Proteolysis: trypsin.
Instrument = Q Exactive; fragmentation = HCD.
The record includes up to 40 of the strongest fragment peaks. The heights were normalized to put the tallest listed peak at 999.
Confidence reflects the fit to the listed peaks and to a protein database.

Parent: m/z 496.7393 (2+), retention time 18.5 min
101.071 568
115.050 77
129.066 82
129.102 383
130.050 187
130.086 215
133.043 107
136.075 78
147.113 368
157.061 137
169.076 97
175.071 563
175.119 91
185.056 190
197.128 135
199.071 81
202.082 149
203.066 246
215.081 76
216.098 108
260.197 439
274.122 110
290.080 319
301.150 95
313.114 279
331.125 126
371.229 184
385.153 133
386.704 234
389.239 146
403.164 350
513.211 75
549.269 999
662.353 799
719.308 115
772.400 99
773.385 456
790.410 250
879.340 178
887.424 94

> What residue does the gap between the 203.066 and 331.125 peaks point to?
The gap is 128.059, which matches glutamine (Q), residue mass 128.059.

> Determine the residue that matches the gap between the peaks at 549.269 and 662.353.
Gap: 113.084 | Match: leucine or isoleucine (L/I) | Residue mass: 113.084

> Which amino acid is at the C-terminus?
Lysine, symbol K.

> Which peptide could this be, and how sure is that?
- DSQIC(+57.02)ELK (prob. 99%)

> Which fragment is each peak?
imm. Q	101.07
y1-H2O	129.10
y1-NH3	130.09
imm. C(cam)	133.04
y1	147.11
a2	175.07
b2-H2O	185.06
b2	203.07
internal-SQ	216.10
y2	260.20
internal-IC(+57.02)	274.12
internal-C(+57.02)E	290.08
b3-H2O	313.11
b3	331.13
y3-H2O	371.23
internal-IC(+57.02)E-H2O	385.15
y6-H2O++	386.70
y3	389.24
internal-IC(+57.02)E	403.16
y4	549.27
y5	662.35
y6-H2O	772.40
y6-NH3	773.39
y6	790.41

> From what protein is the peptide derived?
Cerebral dopamine neurotrophic factor (CDNF, Q49AH0), residues 120 to 127 (other genes whose proteins hold it: 1).